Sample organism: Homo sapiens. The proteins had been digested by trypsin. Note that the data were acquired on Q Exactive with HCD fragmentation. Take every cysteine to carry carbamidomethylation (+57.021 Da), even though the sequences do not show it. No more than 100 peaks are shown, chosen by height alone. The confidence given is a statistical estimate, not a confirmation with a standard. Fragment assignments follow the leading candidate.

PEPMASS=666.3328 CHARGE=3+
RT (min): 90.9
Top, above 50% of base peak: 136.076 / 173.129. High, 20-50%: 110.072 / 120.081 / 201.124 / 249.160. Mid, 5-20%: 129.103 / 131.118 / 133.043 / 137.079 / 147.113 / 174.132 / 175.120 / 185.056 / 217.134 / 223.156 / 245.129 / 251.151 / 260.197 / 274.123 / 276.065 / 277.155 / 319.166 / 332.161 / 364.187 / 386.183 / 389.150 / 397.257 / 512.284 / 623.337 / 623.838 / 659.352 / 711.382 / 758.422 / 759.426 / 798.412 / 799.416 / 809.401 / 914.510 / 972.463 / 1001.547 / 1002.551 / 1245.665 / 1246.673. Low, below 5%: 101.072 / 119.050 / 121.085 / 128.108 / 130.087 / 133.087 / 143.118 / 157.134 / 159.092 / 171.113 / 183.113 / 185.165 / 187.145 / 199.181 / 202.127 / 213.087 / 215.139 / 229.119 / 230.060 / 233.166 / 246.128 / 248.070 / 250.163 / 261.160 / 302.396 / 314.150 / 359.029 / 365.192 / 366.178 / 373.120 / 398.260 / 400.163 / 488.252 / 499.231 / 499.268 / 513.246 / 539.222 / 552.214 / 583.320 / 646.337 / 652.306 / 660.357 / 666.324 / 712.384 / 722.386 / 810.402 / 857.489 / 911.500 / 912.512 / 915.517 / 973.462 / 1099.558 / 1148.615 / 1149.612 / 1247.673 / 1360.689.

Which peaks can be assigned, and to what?
147.113 = y1 +K | 260.197 = y2 +L | 397.257 = y3 +H | 512.284 = y4 +D | 659.352 = y5 +F | 758.422 = y6 +V | 857.489 = y7 +V | 914.510 = y8 +G | 1001.547 = y9 +S | 1148.615 = y10 +F | 1245.665 = y11 +P | 623.337 = y11++ | 1360.689 = y12 +D | 201.124 = b2 +SL | 364.187 = b3 +Y | 129.103 = y1-H2O | 130.087 = y1-NH3 | 183.113 = b2-H2O | 173.129 = a2 | 213.087 = internal-DP | 217.134 = internal-PF-CO | 223.156 = internal-HL-CO | 245.129 = internal-PF | 246.128 = internal-IC-CO | 248.070 = internal-CD-CO | 249.160 = internal-LY-CO | 251.151 = internal-HL | 274.123 = internal-IC | 276.065 = internal-CD | 277.155 = internal-LY | 314.150 = internal-PFS-H2O | 332.161 = internal-PFS | 366.178 = internal-DHL | 373.120 = internal-CDP | 389.150 = internal-ICD | 400.163 = internal-FDH | 488.252 = internal-PFSGV | 499.231 = internal-VFDH | 513.246 = internal-FDHL | 552.214 = internal-YICD | 110.072 = imm(H) | 120.081 = imm(F) | 133.043 = imm(C(cam)) | 136.076 = imm(Y) | 121.085 = imm(F) M+1 | 137.079 = imm(Y) M+1 | 174.132 = a2 M+1 | 202.127 = b2 M+1 | 250.163 = internal-LY-CO M+1 | 365.192 = b3 M+1 | 398.260 = y3 M+1 | 623.838 = y11++ M+1 | 660.357 = y5 M+1 | 759.426 = y6 M+1 | 915.517 = y8 M+1 | 1002.551 = y9 M+1 | 1149.612 = y10 M+1 | 1246.673 = y11 M+1 | 1247.673 = y11 M+2

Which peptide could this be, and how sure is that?
#1 SLYICDPFSGVVFDHLK (prob. 99%)

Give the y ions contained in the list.
y1, y2, y3, y4, y5, y6, y7, y8, y9, y10, y11 and y12.

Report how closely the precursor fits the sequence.
That is an error of +0.1 ppm, since the calculated m/z is 666.3328.

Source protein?
DNA topoisomerase 2-binding protein 1 (TOPBP1, Q92547), residues 56 to 72.